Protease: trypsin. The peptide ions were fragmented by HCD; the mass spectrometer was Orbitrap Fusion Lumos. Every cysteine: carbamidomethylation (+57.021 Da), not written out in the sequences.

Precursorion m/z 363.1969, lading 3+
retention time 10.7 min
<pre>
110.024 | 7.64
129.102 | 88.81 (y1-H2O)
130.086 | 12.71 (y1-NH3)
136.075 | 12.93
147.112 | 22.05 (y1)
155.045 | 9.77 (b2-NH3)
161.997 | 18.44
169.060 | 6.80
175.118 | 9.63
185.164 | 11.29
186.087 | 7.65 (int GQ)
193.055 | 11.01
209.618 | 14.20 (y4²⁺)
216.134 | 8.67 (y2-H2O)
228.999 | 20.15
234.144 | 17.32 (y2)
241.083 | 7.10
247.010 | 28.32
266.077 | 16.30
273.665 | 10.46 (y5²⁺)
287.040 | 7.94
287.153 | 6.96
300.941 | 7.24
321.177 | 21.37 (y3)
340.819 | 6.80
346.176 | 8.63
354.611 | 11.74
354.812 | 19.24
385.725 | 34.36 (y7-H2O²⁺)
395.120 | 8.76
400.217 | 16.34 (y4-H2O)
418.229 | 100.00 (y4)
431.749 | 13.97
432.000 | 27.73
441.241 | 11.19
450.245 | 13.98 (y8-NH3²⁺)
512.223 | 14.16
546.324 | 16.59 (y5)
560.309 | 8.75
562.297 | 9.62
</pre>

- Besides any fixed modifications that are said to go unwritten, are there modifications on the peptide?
  Negative.

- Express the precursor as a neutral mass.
  1086.569 Da, which is the difference m/z − 1.00728 multiplied by 3.

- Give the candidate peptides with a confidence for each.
  NGQEIKPSSK
Assignment confidence: very high

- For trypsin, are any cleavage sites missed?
  The peptide contains none.